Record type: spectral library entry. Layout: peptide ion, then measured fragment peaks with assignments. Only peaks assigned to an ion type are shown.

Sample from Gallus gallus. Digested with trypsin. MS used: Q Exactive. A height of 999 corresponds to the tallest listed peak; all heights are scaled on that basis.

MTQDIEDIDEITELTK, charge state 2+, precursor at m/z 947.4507
(104.053 282) (imm(M))
(129.102 262) (y1-H2O)
(147.113 229) (y1)
(205.101 200) (a2)
(248.161 200) (y2)
(340.151 98) (int. DIE-H2O)
(343.145 163) (b3-H2O)
(345.140 383) (int. TQD)
(357.177 72) (int. QDI)
(358.161 141) (int. DIE)
(473.189 111) (int. DIED)
(476.180 698) (b4)
(486.216 61) (int. QDIE)
(490.290 194) (y4)
(561.270 160) (a5)
(589.267 104) (b5)
(591.337 414) (y5)
(704.420 205) (y6)
(822.399 150) (y14-H2O^2)
(833.456 194) (y7)
(1061.580 256) (y9)
(1176.598 426) (y10)
(1287.619 169) (y11-H2O)
(1305.643 999) (y11)
(1418.717 297) (y12)
(1533.756 341) (y13)
Conf.: 99%

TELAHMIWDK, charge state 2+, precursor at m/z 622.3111
(102.055 229) (imm(E))
(110.072 722) (imm(H))
(159.091 474) (imm(W))
(203.104 699) (a2)
(231.099 999) (b2)
(245.112 109) (y2-NH3)
(262.140 359) (y2)
(322.187 142) (int. LAH)
(340.142 169) (int. AHM)
(344.182 195) (b3)
(415.204 272) (y6^2)
(448.219 322) (y3)
(453.229 387) (int. LAHM)
(507.265 154) (y8^2)
(552.278 173) (b5)
(561.303 243) (y4)
(683.312 292) (b6)
(692.348 297) (y5)
(796.398 160) (b7)
(829.402 292) (y6)
(900.438 301) (y7)
(1013.521 195) (y8)
Conf.: 99%

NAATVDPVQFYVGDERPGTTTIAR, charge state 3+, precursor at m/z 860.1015
(120.081 22) (imm(F))
(136.076 13) (imm(Y))
(158.093 91) (a2)
(175.119 45) (y1)
(186.088 166) (b2)
(229.131 17) (a3)
(257.124 88) (b3)
(316.153 11) (int. TVD)
(325.186 36) (int. PVQ)
(340.161 85) (b4-H2O)
(358.174 56) (b4)
(387.191 12) (int. ATVD)
(439.230 31) (b5-H2O)
(551.304 125) (y10^2)
(554.257 12) (b6-H2O)
(637.330 24) (y12^2)
(686.866 17) (y13^2)
(768.396 42) (b8)
(816.459 32) (y8)
(841.931 89) (y15^2)
(897.447 23) (y16-NH3^2)
(905.953 90) (y16^2)
(955.492 40) (y17^2)
(972.551 13) (y9)
(995.010 44) (y18-H2O^2)
(1004.018 999) (y18^2)
(1052.525 35) (y19-H2O^2)
(1061.532 348) (y19^2)
(1101.601 54) (y10)
(1111.067 160) (y20^2)
(1161.590 225) (y21^2)
(1197.111 100) (y22^2)
(1256.620 18) (y12-NH3)
Conf.: 99%

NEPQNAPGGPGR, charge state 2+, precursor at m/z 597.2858
(102.055 97) (imm(E))
(112.086 39) (imm(R-NH3))
(155.081 18) (int. PG)
(175.118 135) (y1)
(216.098 298) (a2)
(270.646 46) (y6^2)
(312.167 46) (y3-NH3)
(314.144 25) (int. QNA)
(323.134 36) (b3-H2O)
(340.161 168) (int. PQN)
(386.214 42) (y4)
(411.199 194) (int. PQNA)
(427.215 26) (y9^2)
(443.238 65) (y5)
(467.232 269) (y10-NH3^2)
(475.744 901) (y10^2)
(523.258 71) (y6-NH3)
(540.289 999) (y6)
(611.326 252) (y7)
(708.341 49) (y8-NH3)
(725.368 644) (y8)
(733.321 42) (b7-H2O)
(836.398 91) (y9-NH3)
(853.427 145) (y9)
(950.481 749) (y10)
Conf.: 99%